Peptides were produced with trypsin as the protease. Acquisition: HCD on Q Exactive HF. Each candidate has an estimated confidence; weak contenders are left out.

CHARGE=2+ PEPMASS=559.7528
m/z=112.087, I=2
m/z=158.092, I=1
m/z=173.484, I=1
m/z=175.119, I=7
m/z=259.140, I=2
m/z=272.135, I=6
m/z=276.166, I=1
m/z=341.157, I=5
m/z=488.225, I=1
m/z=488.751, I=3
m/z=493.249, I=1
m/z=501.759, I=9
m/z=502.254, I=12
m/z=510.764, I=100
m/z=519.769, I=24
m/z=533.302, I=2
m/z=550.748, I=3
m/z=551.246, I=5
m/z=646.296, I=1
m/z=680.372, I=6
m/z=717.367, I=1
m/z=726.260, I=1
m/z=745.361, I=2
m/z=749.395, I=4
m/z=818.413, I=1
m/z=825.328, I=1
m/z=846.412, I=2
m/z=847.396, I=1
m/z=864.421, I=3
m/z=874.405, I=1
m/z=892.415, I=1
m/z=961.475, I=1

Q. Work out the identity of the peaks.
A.
175.119  y1
276.166  y2
533.302  y5
680.372  y6
272.135  b2
158.092  y1-NH3
259.140  y2-NH3
749.395  y7-H3PO4
864.421  y8-H3PO4
341.157  b3-H3PO4
488.225  b4-H3PO4
646.296  b6-H3PO4
726.260  b6-H2O
745.361  b7-H3PO4
825.328  b7-H2O
846.412  b8-H3PO4
510.764  prec-H3PO4++
550.748  prec-H2O++
112.087  R-NH3 immonium

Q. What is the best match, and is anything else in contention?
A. RDS[Phospho]FGTVTR
Estimated probability: 99%
Close rivals: none found